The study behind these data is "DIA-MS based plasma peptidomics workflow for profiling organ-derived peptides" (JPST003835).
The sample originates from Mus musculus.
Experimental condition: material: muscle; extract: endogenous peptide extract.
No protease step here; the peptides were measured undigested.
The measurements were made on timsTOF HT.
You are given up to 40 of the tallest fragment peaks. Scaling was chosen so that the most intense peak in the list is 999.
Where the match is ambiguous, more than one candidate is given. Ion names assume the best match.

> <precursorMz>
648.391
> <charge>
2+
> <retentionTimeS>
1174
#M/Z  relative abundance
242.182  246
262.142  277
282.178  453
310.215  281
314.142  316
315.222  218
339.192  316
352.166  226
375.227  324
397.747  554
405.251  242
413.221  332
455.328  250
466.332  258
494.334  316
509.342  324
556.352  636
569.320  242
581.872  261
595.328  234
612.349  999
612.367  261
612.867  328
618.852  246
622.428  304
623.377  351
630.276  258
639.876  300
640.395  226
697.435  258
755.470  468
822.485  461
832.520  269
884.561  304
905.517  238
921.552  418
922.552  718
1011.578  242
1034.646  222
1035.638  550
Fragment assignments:
| m/z | ion |
|---|---|
| 262.142 | y2 +KD |
| 375.227 | y3 +L |
| 755.470 | y7 |
| 612.867 | y11(2+) |
| 314.142 | b3 +ANQ |
| 413.221 | b4 +V |
| 612.349 | b6 +KA |
| 822.485 | b8 +PL |
| 921.552 | b9 +V |
| 1034.646 | b10 +L |
| 581.872 | b11(2+) +K |
| 595.328 | b6-NH3 |
| 639.876 | precursor-NH3(2+) |
| 310.215 | internal PLV |
Assignment: ANQVKAPLVLKD
Est. probability: 99%
Mods: none | Monoisotopic mass: 1294.7609 Da | Matched intensity: 38% | Bonds covered: 9 of 11 | Order not fixed by the main ion series: N2-Q3, P7-L8